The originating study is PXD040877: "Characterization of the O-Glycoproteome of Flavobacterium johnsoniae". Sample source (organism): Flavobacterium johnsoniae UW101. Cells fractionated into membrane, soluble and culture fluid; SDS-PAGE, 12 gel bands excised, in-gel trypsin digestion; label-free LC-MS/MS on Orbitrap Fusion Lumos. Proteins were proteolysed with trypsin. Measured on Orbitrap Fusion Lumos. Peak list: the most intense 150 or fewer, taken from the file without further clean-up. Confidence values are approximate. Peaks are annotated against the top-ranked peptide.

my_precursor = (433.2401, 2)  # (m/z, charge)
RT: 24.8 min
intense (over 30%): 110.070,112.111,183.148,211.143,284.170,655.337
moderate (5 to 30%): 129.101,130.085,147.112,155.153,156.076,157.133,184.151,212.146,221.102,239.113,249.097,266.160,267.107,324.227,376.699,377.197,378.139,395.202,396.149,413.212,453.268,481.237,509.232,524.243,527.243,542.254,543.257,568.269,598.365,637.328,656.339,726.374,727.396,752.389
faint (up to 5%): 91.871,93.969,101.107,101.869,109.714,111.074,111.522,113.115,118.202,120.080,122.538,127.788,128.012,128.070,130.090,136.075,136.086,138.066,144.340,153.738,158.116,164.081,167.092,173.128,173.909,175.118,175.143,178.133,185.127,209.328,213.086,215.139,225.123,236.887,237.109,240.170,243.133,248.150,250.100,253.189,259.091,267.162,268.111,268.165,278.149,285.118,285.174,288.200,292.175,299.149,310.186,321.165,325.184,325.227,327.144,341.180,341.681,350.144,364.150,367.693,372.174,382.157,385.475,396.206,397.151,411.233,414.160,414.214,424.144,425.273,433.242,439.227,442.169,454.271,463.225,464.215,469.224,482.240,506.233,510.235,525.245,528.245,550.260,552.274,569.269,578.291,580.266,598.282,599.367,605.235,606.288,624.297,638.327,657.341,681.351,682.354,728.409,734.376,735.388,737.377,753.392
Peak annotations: no ion series assigned
Peptide call: unidentified
Observed mass: 864.466 Da